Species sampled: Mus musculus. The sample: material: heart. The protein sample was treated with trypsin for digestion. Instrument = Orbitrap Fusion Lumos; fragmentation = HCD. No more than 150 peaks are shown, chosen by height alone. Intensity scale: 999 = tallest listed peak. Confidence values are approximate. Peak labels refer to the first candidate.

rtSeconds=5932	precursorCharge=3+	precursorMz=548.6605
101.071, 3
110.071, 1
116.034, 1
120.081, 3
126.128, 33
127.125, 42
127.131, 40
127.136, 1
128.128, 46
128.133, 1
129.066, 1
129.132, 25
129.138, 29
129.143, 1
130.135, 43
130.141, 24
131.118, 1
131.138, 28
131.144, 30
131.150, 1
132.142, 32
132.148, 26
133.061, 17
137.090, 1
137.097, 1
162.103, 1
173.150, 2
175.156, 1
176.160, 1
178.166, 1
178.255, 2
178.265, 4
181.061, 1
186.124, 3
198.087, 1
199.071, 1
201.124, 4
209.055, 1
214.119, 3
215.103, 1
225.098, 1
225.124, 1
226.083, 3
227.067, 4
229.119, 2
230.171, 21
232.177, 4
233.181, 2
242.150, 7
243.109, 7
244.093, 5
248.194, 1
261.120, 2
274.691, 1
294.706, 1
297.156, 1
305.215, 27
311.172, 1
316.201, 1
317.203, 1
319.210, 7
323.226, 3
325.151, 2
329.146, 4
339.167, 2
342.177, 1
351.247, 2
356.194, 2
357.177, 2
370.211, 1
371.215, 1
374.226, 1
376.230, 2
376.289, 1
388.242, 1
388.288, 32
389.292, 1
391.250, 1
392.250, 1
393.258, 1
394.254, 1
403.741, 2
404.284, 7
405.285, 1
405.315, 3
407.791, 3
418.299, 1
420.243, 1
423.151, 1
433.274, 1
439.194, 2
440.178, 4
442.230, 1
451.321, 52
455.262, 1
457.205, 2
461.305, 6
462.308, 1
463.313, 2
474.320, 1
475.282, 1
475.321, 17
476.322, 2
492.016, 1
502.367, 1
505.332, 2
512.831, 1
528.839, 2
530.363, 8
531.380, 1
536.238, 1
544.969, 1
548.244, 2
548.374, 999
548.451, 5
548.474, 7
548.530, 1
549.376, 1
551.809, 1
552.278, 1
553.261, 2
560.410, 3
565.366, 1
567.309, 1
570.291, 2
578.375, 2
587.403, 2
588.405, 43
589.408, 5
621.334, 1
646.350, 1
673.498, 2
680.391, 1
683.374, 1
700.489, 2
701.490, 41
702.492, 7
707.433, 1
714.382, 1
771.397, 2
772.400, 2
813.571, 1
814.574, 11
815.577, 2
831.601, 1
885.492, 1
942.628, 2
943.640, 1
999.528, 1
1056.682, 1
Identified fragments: [(261.120, "y2"), (404.284, "b1"), (475.321, "b2"), (588.405, "b3"), (701.490, "b4"), (814.574, "b5"), (942.628, "b6"), (1056.682, "b7"), (116.034, "y1-NH3"), (243.109, "y2-H2O"), (244.093, "y2-NH3"), (356.194, "y3-H2O"), (357.177, "y3-NH3"), (570.291, "y5-H2O"), (376.289, "a1"), (560.410, "a3"), (673.498, "a4"), (329.146, "int(NVD)"), (342.177, "int(QNV)"), (442.230, "int(NVDL)"), (455.262, "int(LQNV)"), (457.205, "int(QNVD)"), (101.071, "imm(Q)"), (305.215, "tag ion"), (126.128, "reporter"), (127.125, "reporter"), (127.131, "reporter"), (127.136, "reporter"), (128.128, "reporter"), (128.133, "reporter"), (129.132, "reporter"), (129.138, "reporter"), (129.143, "reporter"), (130.135, "reporter"), (130.141, "reporter"), (131.138, "reporter"), (131.144, "reporter"), (131.150, "reporter"), (132.142, "reporter"), (132.148, "reporter"), (405.285, "b1 isotope"), (476.322, "b2 isotope"), (589.408, "b3 isotope"), (702.492, "b4 isotope"), (815.577, "b5 isotope"), (943.640, "b6 isotope")]
Top hit: [+304.2071]-VALILQNVDLQN
How sure: almost certain
Elemental formula: C67[13C]7H127N17[15N]2O22; Calculated monoisotopic mass: 1642.9579 Da; Share of listed intensity explained: 32%; Backbone bonds with an ion: 8 of 11; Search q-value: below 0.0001; Precursor neutral mass: 1642.960 Da